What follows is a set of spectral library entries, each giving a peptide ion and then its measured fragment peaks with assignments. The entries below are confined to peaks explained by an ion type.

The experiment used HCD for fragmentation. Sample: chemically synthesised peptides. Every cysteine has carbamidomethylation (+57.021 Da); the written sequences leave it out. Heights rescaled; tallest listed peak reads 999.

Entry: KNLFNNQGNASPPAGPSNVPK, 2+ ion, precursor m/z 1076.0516
(120.08,101) imm. F / (129.10,320) y1-H2O / (147.11,244) y1 / (200.14,91) NL-CO internal / (226.12,145) b2-NH3 / (226.16,219) y2-H2O
(228.13,120) NL internal / (243.11,80) NQ internal / (243.15,95) b2 / (244.17,999) y2 / (266.15,138) PPA internal / (281.12,75) PSN-H2O internal
(299.13,180) PSN internal / (323.17,177) PPAG internal / (338.22,78) b3-H2O / (339.20,81) b3-NH3 / (343.23,71) y3 / (356.16,90) GPSN internal
(356.23,102) b3 / (375.21,106) NLF internal / (398.20,150) PSNV internal / (410.20,107) PAGPS internal / (503.30,125) b4 / (507.26,174) PPAGPS internal
(600.32,109) b5-NH3 / (641.36,189) y6 / (698.38,231) y7 / (714.36,79) b6-NH3 / (731.38,79) b6 / (842.41,82) b7-NH3
(859.44,84) b7 / (866.48,191) y9 / (945.51,74) y10-H2O / (946.51,157) y10-NH3 / (963.53,989) y10 / (1050.56,137) y11
(1084.52,74) b10-NH3 / (1170.56,83) b11-H2O / (1188.57,182) b11
Confidence in the match: near certain, 99%

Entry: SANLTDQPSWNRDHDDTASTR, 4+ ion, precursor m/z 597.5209
(110.07,75) imm. H / (131.08,587) a2 / (159.08,273) b2 / (159.09,35) imm. W / (173.09,36) TA internal / (175.12,103) y1
(185.09,34) PS internal / (186.09,56) AN internal / (187.14,39) LT-CO internal / (189.09,51) ST internal / (200.14,289) NL-CO internal / (215.14,51) LT internal
(217.08,82) TD internal / (228.13,83) NL internal / (244.09,87) DQ internal / (273.12,154) b3 / (345.14,40) TDQ internal / (363.20,46) y3
(434.24,58) y4 / (451.70,38) y8^2 / (535.28,316) y5 / (553.25,141) y14^3 / (587.26,45) y10^2 / (644.29,86) y11^2
(650.31,235) y6 / (728.82,37) y12-NH3^2 / (737.33,117) y12^2 / (756.34,48) PSWNRD internal / (765.34,117) y7 / (771.84,34) y13-H2O^2
(772.33,76) y13-NH3^2 / (780.84,219) y13^2 / (820.36,135) y14-H2O^2 / (820.86,195) y14-NH3^2 / (829.37,999) y14^2 / (884.39,74) y8-H2O
(884.89,197) y15-NH3^2 / (893.40,168) y15^2 / (902.40,129) y8 / (942.41,39) y16-NH3^2 / (950.91,143) y16^2 / (992.93,32) y17-NH3^2
(1001.44,155) y17^2
Confidence in the match: near certain, 99%

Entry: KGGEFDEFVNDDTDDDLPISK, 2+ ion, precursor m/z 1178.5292
(129.10,133) y1-H2O / (147.11,78) y1 / (183.15,118) LP-CO internal / (211.14,73) LP internal / (216.13,64) y2-H2O / (234.15,457) y2
(298.18,134) PIS internal / (347.23,63) y3 / (426.27,61) y4-H2O / (444.28,999) y4 / (519.26,71) b5 / (557.36,206) y5
(634.29,136) b6 / (672.39,92) y6 / (763.33,102) b7 / (910.40,175) b8 / (1003.50,44) y9 / (1009.46,223) b9
(1105.47,43) b20^2 / (1118.51,46) y10 / (1123.50,57) b10 / (1233.54,52) y11 / (1238.55,57) b11 / (1347.60,126) y12
(1446.67,47) y13 / (1447.66,71) y13+i / (1593.74,39) y14 / (1722.79,46) y15 / (1799.67,101) b16 / (1912.79,75) b17
Confidence in the match: near certain, 99%

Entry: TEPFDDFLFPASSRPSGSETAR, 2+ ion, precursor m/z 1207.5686
(175.12,106) y1 / (203.10,18) a2 / (261.16,20) FL internal / (347.20,91) y3 / (360.16,54) PFD internal / (475.18,82) PFDD internal
(622.25,35) PFDDF internal / (651.82,97) y13^2 / (687.26,20) b6-H2O / (725.36,61) y14^2 / (735.33,42) PFDDFL internal / (781.90,32) y15^2
(804.38,136) y8 / (846.43,32) y16-H2O^2 / (852.34,19) b7 / (854.40,18) b15^2 / (855.43,999) y16^2 / (903.94,35) y17-H2O^2
(904.44,55) y17-NH3^2 / (912.95,766) y17^2 / (961.96,24) y18-NH3^2 / (965.43,26) b8 / (970.48,26) y18^2 / (1083.51,29) y20-H2O^2
(1084.02,64) y20-NH3^2 / (1092.52,641) y20^2 / (1112.48,22) b9 / (1198.57,235) parent-H2O^2 / (1285.61,244) y13-NH3 / (1302.65,37) y13
(1432.68,87) y14-NH3 / (1449.72,19) y14 / (1545.76,23) y15-NH3 / (1610.75,29) b14
Confidence in the match: near certain, 99%

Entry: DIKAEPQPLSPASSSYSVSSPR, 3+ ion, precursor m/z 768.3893
(141.10,114) PA-CO internal / (169.10,181) PA internal / (175.12,112) y1 / (183.15,253) PL-CO internal / (201.12,268) a2 / (211.14,179) PL internal
(226.12,288) PQ internal / (256.13,192) SPA internal / (272.17,114) y2 / (280.17,107) PLS-H2O internal / (298.18,367) PLS internal / (359.20,136) y3
(391.71,181) b7^2 / (440.23,104) b8^2 / (446.24,299) y4 / (545.31,149) y5 / (557.29,384) b5 / (612.80,348) y12^2
(632.34,472) y6 / (656.31,120) y13^2 / (782.41,999) b7 / (795.40,350) y7 / (882.43,322) y8 / (969.46,361) y9
(992.54,137) b9 / (1056.50,472) y10 / (1079.57,155) b10 / (1127.53,216) y11 / (1224.59,977) y12 / (1311.62,482) y13
Confidence in the match: near certain, 99%

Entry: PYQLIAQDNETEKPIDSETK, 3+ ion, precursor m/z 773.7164
(129.10,313) y1-H2O / (147.11,60) y1 / (233.13,513) a2 / (242.15,59) QL internal / (248.16,185) y2 / (261.12,384) b2
(292.13,69) YQ internal / (389.18,698) b3 / (464.23,193) y4 / (474.27,70) a4 / (502.27,443) b4 / (587.36,58) a5
(615.35,220) b5 / (686.39,80) b6 / (695.84,136) y12^2 / (753.35,175) y13^2 / (767.72,100) parent-H2O^3 / (768.04,224) parent-NH3^3
(789.40,339) y7 / (808.87,112) y14-NH3^2 / (817.38,204) y14^2 / (852.90,999) y15^2 / (900.44,60) y16-H2O^2 / (909.44,738) y16^2
(928.46,57) b16^2 / (965.99,520) y17^2 / (1021.01,87) y18-H2O^2 / (1021.50,289) y18-NH3^2 / (1030.01,446) y18^2 / (1111.55,166) y19^2
(1147.59,78) y10
Confidence in the match: near certain, 99%